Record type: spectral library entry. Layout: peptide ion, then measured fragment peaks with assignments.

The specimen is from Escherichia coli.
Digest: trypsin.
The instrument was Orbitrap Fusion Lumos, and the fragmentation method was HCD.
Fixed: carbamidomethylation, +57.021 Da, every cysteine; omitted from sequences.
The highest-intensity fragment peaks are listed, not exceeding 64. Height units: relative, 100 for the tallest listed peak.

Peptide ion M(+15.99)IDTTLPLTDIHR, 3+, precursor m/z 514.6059
[169.134, 10]
[175.120, 13] y1
[178.287, 21]
[183.150, 13] int(LP-CO)
[189.088, 7] int(DT-CO)
[207.113, 4]
[211.145, 9] int(LP)
[213.135, 5] y3++
[217.083, 8] int(DT)
[233.133, 47] a2
[235.108, 4]
[261.128, 14] b2
[272.173, 6]
[282.110, 4]
[300.120, 12] int(DTT-H2O)
[312.179, 6] y2
[312.193, 4] int(TLP)
[318.131, 7] int(DTT)
[321.173, 9] y5++
[362.699, 6]
[376.155, 11] b3
[394.698, 7]
[413.205, 10] b4-CH4SO
[417.237, 17] y7-H2O++
[425.264, 15] y3
[426.242, 100] y7++
[448.243, 4]
[448.730, 4]
[477.203, 7] b4
[482.784, 11] y8++
[487.270, 8]
[493.274, 57] prec-CH4SO+++
[503.216, 4]
[503.264, 5]
[503.467, 4]
[508.603, 10] prec-H2O+++
[508.936, 15] prec-NH3+++
[533.308, 5] y9++
[540.291, 25] y4
[542.230, 11]
[560.240, 21] b5-H2O
[561.326, 4]
[578.251, 13] b5
[583.832, 6] y10++
[609.326, 4]
[627.337, 17] b6-CH4SO
[632.341, 4] y11-H2O++
[641.341, 98] y5
[648.359, 9]
[663.861, 15]
[673.325, 21] b6-H2O
[678.323, 7]
[691.335, 24] b6
[696.334, 10]
[697.889, 4] y12++
[698.390, 4] y12++ 13C
[715.371, 4]
[749.406, 24]
[754.424, 26] y6
[794.337, 8]
[795.404, 4]
[833.465, 9] y7-H2O
[851.476, 92] y7
[881.369, 8]
Posterior probability: 99%

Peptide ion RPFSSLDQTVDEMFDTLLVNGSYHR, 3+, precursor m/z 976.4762
[175.119, 17] y1
[178.287, 46]
[218.151, 10]
[245.078, 11] int(DE)
[254.162, 8] b2
[312.179, 11] y2
[364.151, 9] int(FDT)
[394.144, 9] int(MFD)
[480.247, 11]
[507.755, 14] b9-H2O++
[516.760, 9] b9++
[557.290, 11] b5-H2O
[566.295, 12] b10++
[619.297, 28] y5
[623.809, 18] b11++
[688.330, 41] b12++
[688.381, 13] b6
[711.366, 9] y12++
[733.341, 85] y6
[745.345, 8] b13-NH3++
[753.851, 17] b13++
[803.408, 27] b7
[832.409, 95] y7
[862.986, 8]
[884.899, 17] b15++
[917.912, 8]
[926.417, 26] b16-H2O++
[927.423, 34]
[931.467, 24] b8
[935.424, 39] b16++
[945.493, 100] y8
[959.451, 8]
[970.466, 15] prec-H2O+++
[970.804, 35] prec-NH3+++
[973.953, 10]
[982.960, 17] b17-H2O++
[983.461, 24] b17-NH3++
[991.963, 10] b17++
[992.467, 20] b17++ 13C
[1014.504, 11] b9-H2O
[1026.495, 11]
[1027.499, 18]
[1032.514, 19] b9
[1049.009, 20]
[1058.579, 36] y9
[1131.583, 35] b10
[1148.549, 11]
[1149.553, 12]
[1150.557, 15]
[1159.626, 33] y10
[1235.672, 14]
[1246.611, 16] b11
[1247.614, 18] b11 13C
[1274.653, 40] y11
[1328.594, 9]
[1375.653, 30] b12
[1376.656, 30] b12 13C
[1421.720, 29] y12
[1452.664, 8]
[1506.695, 24] b13
[1552.756, 12] y13
[1653.760, 8] b14
[1768.791, 8] b15
[1796.828, 9] y15
Posterior probability: 98%

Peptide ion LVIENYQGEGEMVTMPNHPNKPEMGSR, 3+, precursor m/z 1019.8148
[178.288, 63]
[185.165, 33] a2
[213.160, 40] b2
[243.135, 7] int(IE)
[244.094, 5] int(EN)
[281.223, 3]
[326.245, 11] b3
[342.204, 4] int(VIE)
[357.178, 12] int(IEN)
[450.215, 5] y4
[455.288, 13] b4
[508.255, 7] y9++
[520.243, 6] int(IENY)
[524.310, 3]
[537.268, 3]
[552.305, 7] b5-NH3
[569.332, 5] b5
[619.310, 5]
[676.311, 16] y6
[682.333, 33] y12++
[687.374, 6]
[715.369, 9] b6-NH3
[732.396, 12] b6
[747.855, 15] y13++
[798.377, 21] y14++
[847.912, 13] y15++
[860.455, 9] b7
[868.725, 5]
[905.735, 3]
[911.404, 8] y24+++
[913.433, 19] y16++
[943.427, 8]
[944.092, 11]
[949.099, 34] y25+++
[977.954, 7] y17++
[982.455, 5]
[1006.466, 38] y18++
[1013.812, 8] prec-H2O+++
[1014.143, 34] prec-NH3+++
[1015.503, 38] y9
[1046.520, 5] b9
[1070.986, 19] y19++
[1090.493, 5] y20-H2O++
[1090.989, 10] y20-NH3++
[1099.497, 100] y20++
[1152.561, 5] y10
[1154.522, 8] y21-H2O++
[1155.016, 31] y21-NH3++
[1163.527, 46] y21++
[1227.542, 6]
[1236.550, 5] y22-NH3++
[1245.059, 32] y22++
[1293.565, 7] y23-NH3++
[1302.081, 45] y23++
[1311.557, 3]
[1357.599, 8] y24-H2O++
[1358.093, 17] y24-NH3++
[1363.657, 32] y12
[1366.601, 42] y24++
[1372.085, 4]
[1414.636, 6] y25-NH3++
[1423.144, 24] y25++
[1494.698, 5] y13
[1595.749, 10] y14
Posterior probability: 99%